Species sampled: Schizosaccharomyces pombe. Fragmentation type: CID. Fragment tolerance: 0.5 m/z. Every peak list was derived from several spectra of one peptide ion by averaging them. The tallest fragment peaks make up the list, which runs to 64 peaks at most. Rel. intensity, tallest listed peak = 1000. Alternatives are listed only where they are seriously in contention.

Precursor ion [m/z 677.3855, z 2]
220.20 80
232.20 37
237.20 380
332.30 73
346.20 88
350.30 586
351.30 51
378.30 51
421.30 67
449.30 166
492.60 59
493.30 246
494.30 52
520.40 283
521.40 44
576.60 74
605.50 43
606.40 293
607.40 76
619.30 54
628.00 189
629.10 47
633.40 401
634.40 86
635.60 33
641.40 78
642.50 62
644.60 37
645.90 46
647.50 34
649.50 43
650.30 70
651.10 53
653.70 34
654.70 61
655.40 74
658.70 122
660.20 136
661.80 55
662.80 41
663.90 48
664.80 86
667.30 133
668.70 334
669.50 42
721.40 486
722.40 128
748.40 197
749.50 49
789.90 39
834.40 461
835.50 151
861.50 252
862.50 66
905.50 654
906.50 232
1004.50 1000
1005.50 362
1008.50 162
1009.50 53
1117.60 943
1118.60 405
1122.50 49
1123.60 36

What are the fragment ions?
m/z 232.20: y2 +GR
m/z 346.20: y3 +N
m/z 493.30: y4 +F
m/z 606.40: y5 +I
m/z 721.40: y6 +D
m/z 834.40: y7 +L
m/z 905.50: y8 +A
m/z 1004.50: y9 +V
m/z 1117.60: y10 +I
m/z 628.00: y11(2+) +H
m/z 237.20: b2 +VH
m/z 350.30: b3 +I
m/z 449.30: b4 +V
m/z 520.40: b5 +A
m/z 633.40: b6 +L
m/z 748.40: b7 +D
m/z 861.50: b8 +I
m/z 1008.50: b9 +F
m/z 1122.50: b10 +N
m/z 332.30: b3-H2O
m/z 421.30: a4
m/z 605.50: a6
m/z 668.70: prec-H2O(2+)
m/z 351.30: b3 13C
m/z 494.30: y4 13C
m/z 521.40: b5 13C
m/z 607.40: y5 13C
m/z 634.40: b6 13C
m/z 722.40: y6 13C
m/z 749.50: b7 13C
m/z 835.50: y7 13C
m/z 862.50: b8 13C
m/z 906.50: y8 13C
m/z 1005.50: y9 13C
m/z 1009.50: b9 13C
m/z 1118.60: y10 13C
m/z 1123.60: b10 13C

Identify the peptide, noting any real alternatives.
VHIVALDIFNGR
Assignment confidence: confident